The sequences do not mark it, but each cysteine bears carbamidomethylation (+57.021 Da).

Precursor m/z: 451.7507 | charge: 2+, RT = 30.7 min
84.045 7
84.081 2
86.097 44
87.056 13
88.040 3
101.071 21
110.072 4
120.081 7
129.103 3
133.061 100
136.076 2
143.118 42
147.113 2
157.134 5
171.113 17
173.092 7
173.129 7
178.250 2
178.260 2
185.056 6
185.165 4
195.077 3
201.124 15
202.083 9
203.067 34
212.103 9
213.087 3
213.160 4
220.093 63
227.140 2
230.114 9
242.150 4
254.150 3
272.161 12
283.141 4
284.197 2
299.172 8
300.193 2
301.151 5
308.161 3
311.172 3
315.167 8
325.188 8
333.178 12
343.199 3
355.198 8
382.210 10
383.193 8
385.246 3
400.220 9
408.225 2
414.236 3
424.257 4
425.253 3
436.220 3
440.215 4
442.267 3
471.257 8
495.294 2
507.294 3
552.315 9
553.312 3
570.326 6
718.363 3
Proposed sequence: GLQTAVLSN [secure, 99%]
Modifications: none
Theoretical neutral mass: 901.4869 Da
Error: -0.1 ppm
Share of listed intensity explained: 85%
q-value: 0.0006
Protein match: Acyl-CoA dehydrogenase family member 10 (ACAD10, Q6JQN1)
Position in protein: 149-157
Measured neutral mass: 901.487 Da
Residues the ladder does not order: G1-L2
Matched peaks: 133.061 is y1 +N, 220.093 is y2 +S, 333.178 is y3 +L, 171.113 is b2 +GL, 299.172 is b3 +Q, 400.220 is b4 +T, 471.257 is b5 +A, 570.326 is b6 +V, 202.083 is y2-H2O, 203.067 is y2-NH3, 315.167 is y3-H2O, 414.236 is y4-H2O, 382.210 is b4-H2O, 383.193 is b4-NH3, 552.315 is b6-H2O, 143.118 is a2, 173.092 is int(TA), 173.129 is int(LS-CO), 185.165 is int(VL-CO), 201.124 is int(LS), 212.103 is int(QT-H2O), 213.160 is int(VL), 230.114 is int(QT), 242.150 is int(LQ), 254.150 is int(TAV-H2O), 272.161 is int(TAV), 283.141 is int(QTA-H2O), 284.197 is int(AVL), 300.193 is int(VLS), 301.151 is int(QTA), 325.188 is int(LQT-H2O), 343.199 is int(LQT), 385.246 is int(TAVL), 84.045 is imm. Q-NH3, 86.097 is imm. L/I, 87.056 is imm. N, 101.071 is imm. Q

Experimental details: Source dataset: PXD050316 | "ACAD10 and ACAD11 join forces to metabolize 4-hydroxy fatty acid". Material from Homo sapiens was analysed. Sample conditions: material: cell lysate affinity pull-down; extract: anti-HA pull-down. Enzyme used for proteolysis: trypsin. Peptides were fragmented with HCD and the spectra were recorded on Orbitrap Fusion Lumos.